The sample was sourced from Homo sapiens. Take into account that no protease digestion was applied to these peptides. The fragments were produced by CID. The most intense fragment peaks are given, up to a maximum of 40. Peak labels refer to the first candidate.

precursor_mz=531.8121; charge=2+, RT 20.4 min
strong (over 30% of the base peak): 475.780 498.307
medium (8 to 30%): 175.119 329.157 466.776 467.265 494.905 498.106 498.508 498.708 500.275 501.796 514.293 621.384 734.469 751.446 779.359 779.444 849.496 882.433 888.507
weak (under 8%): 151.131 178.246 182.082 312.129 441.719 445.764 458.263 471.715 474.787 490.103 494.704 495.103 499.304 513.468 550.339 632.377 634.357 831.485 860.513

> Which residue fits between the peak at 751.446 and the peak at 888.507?
Difference 137.061, in line with histidine (H) (residue mass 137.059).

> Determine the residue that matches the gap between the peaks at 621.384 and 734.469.
The separation is 113.085, consistent with leucine or isoleucine (L/I) at residue mass 113.084.

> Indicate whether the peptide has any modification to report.
No.

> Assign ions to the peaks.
[(175.119, "y1"), (312.129, "b3-NH3"), (329.157, "b3"), (621.384, "y5"), (734.469, "y6"), (751.446, "b7"), (831.485, "y7-H2O"), (849.496, "y7"), (860.513, "a8"), (888.507, "b8")]

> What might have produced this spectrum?
GRDIPIVHR
Probability correct: 99%